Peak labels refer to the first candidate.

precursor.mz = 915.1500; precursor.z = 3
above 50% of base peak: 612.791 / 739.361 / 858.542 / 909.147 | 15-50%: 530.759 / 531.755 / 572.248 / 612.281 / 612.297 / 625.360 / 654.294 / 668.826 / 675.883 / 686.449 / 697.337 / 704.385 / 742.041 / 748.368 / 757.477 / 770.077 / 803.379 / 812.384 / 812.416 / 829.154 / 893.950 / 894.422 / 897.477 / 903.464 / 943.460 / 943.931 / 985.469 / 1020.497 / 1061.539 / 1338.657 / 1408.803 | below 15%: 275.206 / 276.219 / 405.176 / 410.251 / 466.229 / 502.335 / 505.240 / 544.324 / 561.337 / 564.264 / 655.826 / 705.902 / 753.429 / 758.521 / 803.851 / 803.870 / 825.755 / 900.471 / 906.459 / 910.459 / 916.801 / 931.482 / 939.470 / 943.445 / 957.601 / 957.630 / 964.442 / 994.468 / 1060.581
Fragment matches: 275.21 = y(2) | 466.23 = b(8) 2+ | 502.34 = y(4) | 530.76 = b(9) 2+ | 612.28 = b(10) 2+ | 625.36 = y(11) 2+ | 668.83 = b(11) 2+ | 675.88 = y(12) 2+ | 686.45 = y(6) | 697.34 = b(12) 2+ | 704.39 = y(13) 2+ | 739.36 = b(13)-NH3 2+ | 757.48 = y(7) | 803.38 = b(14)-H2O 2+ | 803.87 = b(14)-NH3 2+ | 812.38 = b(14) 2+ | 858.54 = y(8) | 909.15 = precursor-H2O 3+ | 943.45 = b(16) 2+ | 957.60 = y(9) | 985.47 = b(17)-NH3 2+ | 1020.50 = b(18)-H2O 2+
Proposed peptide: (cam)-LGGRPTYEEYLGTEYVTAIANLKK (0.45); another sequence or form (0.55)
Precursor neutral mass: 2742.428 Da

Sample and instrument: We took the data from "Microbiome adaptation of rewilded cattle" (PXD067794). Species of origin: Bos taurus. Experimental condition: material: feces; setting: rewilded free-ranging herd, forest and coastal foraging; extract: microbial cell protein, in-gel tryptic digest. Digested with trypsin. The instrument was timsTOF Pro.